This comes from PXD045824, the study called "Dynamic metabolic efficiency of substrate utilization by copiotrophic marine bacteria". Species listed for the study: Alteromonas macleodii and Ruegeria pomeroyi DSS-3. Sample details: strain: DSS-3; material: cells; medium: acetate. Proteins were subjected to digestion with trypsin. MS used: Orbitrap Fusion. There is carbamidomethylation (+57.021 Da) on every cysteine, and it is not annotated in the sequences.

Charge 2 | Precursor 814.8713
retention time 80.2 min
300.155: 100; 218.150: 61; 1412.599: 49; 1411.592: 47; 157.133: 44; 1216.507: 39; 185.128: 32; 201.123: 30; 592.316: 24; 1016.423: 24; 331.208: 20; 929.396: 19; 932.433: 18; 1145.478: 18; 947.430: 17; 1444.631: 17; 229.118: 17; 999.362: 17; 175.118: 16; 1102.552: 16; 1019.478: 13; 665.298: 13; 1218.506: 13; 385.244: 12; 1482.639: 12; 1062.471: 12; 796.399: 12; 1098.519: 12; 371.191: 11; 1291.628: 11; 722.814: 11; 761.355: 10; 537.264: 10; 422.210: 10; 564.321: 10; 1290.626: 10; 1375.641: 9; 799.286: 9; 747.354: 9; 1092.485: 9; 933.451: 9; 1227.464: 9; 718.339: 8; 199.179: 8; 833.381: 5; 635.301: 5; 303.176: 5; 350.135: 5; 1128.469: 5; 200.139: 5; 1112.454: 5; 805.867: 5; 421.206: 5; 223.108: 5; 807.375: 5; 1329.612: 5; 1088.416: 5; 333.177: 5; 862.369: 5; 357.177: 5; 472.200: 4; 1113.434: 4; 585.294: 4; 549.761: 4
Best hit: ALDIAESGPSEGFDAK with a sodium ion in place of a proton (+21.982 Da) (unlocalised)
ID confidence: 90%
Protein: Malate dehydrogenase (mdh, Q5LXE1)
Location: 44-59
Taxon: Ruegeria pomeroyi
Neutral mass: 1627.728 Da
Assigned peaks:
  157.133 a2
  185.128 b2
  200.139 y2-H2O
  201.123 y2-NH3
  218.150 y2
  229.118 internal-LD
  300.155 b3
  333.177 y3
  537.264 y5
  665.298 y13^2+
  722.814 y14^2+
  805.867 p-H2O^2+
  929.396 y9
  1016.423 y10
  1092.485 b11
  1145.478 y11
  1216.507 y12
  1329.612 y13
  1411.592 b14
  1412.599 b14 isotope
  1444.631 y14
  1482.639 b15